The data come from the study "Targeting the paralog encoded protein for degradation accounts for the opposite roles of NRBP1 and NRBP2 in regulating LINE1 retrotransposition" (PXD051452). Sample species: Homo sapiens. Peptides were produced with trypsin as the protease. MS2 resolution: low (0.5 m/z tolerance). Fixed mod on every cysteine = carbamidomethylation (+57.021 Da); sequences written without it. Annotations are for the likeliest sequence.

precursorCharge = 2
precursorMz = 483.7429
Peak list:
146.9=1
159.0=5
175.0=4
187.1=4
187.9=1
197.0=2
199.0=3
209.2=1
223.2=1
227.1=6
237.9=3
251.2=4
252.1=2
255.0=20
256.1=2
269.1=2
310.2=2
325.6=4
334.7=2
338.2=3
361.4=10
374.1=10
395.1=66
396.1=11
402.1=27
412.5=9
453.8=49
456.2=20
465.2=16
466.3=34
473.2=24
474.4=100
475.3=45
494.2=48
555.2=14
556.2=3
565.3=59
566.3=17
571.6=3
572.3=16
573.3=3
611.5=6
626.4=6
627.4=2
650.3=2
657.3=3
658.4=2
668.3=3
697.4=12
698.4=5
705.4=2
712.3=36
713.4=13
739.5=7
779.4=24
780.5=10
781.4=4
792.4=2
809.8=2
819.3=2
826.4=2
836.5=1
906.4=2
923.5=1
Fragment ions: {"y1": 175.0, "y2": 338.2, "y3": 395.1, "y4": 494.2, "y5": 565.3, "y6": 712.3, "b2": 255.0, "b3": 402.1, "b4": 473.2, "b5": 572.3, "b2-NH3": 237.9, "b4-NH3": 456.2, "b5-NH3": 555.2, "a2": 227.1, "a3": 374.1, "precursor-H2O 2+": 474.4, "y3 isotope": 396.1, "b5-NH3 isotope": 556.2, "y5 isotope": 566.3, "b5 isotope": 573.3, "y6 isotope": 713.4}
Peptide call: (+26.02)-NNFAVGYR
ID confidence: 85%
Alternatives: anything else (15%)
Calculated mass: 965.4719 Da | Error: -0.7 ppm | Share of listed intensity explained: 63% | Cleavages seen: 6 of 7 | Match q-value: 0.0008 | From protein: Non-selective voltage-gated ion channel VDAC2 (VDAC2, P45880) | Residues: 178-185 | Neutral mass: 965.471 Da